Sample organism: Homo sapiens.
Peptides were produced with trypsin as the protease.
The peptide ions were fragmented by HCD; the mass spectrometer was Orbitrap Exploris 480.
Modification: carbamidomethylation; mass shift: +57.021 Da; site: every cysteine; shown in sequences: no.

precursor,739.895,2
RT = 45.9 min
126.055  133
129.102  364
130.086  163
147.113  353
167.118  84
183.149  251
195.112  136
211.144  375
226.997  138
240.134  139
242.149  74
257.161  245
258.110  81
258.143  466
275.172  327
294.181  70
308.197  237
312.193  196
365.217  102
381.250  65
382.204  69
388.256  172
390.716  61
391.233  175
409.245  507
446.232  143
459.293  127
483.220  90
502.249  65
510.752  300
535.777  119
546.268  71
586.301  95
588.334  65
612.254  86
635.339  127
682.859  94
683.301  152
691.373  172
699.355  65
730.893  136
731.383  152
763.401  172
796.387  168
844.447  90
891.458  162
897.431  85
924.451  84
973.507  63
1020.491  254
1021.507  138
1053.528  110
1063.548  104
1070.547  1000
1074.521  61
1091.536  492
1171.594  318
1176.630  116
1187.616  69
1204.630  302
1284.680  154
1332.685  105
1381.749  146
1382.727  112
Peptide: PPLTPEQQEALQK, 0.99
Modified residues: none; Elemental formula: C65H107N17O22; Explained intensity: 80%; Backbone bonds with an ion: 11 of 12; Order not fixed by the main ion series: P5-E6
Labelled peaks:
y1-H2O+	129.102
y1-NH3+	130.086
y1+	147.113
a2+	167.118
internal PL-CO	183.149
b2+	195.112
internal PL	211.144
internal LQ	242.149
y2-H2O+	257.161
internal EQ	258.110
y2-NH3+	258.143
y2+	275.172
internal PLT-H2O	294.181
b3+	308.197
internal PLT	312.193
a4+	381.250
y3+	388.256
b4-H2O+	391.233
b4+	409.245
y4+	459.293
internal PEQQ	483.220
y9++	535.777
y10++	586.301
y5+	588.334
b6+	635.339
y12-NH3++	682.859
internal PEQQEA	683.301
y12++	691.373
p-H2O++	730.893
p-NH3++	731.383
b7+	763.401
y7+	844.447
b8+	891.458
b9+	1020.491
y9-NH3+	1053.528
a10+	1063.548
y9+	1070.547
b10-NH3+	1074.521
b10+	1091.536
y10+	1171.594
a11+	1176.630
b11+	1204.630
y11+	1284.680
b12+	1332.685